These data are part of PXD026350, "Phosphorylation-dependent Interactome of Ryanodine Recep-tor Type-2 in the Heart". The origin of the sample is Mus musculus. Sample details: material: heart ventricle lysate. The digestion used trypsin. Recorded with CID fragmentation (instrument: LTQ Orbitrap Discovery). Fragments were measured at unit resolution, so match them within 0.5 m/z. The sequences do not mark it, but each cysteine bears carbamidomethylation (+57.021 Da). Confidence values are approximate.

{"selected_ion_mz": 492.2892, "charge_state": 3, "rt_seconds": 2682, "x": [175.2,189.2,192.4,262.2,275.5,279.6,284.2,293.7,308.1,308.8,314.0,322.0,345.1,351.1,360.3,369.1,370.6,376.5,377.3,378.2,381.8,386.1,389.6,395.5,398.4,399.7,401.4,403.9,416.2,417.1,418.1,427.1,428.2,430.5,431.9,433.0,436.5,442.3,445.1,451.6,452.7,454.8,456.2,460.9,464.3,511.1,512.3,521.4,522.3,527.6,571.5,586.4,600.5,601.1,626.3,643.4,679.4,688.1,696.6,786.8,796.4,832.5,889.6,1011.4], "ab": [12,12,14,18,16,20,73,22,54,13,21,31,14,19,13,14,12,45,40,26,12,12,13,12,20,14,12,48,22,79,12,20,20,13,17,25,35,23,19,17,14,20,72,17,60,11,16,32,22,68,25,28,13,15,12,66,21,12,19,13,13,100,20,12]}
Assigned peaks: no assignments
Likeliest peptide: none found
Observed mass: 1473.846 Da